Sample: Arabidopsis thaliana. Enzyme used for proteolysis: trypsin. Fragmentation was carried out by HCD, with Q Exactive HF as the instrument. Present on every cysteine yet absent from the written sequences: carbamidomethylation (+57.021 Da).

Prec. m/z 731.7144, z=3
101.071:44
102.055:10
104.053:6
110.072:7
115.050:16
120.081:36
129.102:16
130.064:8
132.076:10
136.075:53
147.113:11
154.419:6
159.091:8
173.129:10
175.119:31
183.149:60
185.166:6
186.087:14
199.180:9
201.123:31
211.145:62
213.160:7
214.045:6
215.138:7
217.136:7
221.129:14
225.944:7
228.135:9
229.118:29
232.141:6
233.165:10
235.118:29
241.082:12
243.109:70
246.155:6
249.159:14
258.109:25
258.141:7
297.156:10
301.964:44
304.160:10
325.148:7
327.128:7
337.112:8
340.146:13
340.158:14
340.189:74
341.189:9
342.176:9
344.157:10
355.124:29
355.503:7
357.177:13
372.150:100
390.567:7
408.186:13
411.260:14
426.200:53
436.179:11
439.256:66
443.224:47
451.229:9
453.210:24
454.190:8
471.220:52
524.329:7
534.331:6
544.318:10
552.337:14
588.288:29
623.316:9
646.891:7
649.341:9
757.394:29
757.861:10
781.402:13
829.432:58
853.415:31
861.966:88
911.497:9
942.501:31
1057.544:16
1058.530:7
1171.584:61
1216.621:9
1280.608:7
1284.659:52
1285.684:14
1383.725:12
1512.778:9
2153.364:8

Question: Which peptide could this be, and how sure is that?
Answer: GGQEVPIEVLNDIGALHFER (0.99)

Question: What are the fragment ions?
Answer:
175.119,y1
304.160,y2
451.229,y3
588.288,y4
829.432,y7
1057.544,y9
1171.584,y10
1284.659,y11
1383.725,y12
1512.778,y13
861.966,y15(2+)
911.497,y16(2+)
115.050,b2
243.109,b3
372.150,b4
471.220,b5
355.124,b4-NH3
453.210,b5-H2O
454.190,b5-NH3
344.157,a4
443.224,a5
357.177,int QEV
439.256,int EVPI
552.337,int PIEVL
101.071,immonium Q
102.055,immonium E
110.072,immonium H
120.081,immonium F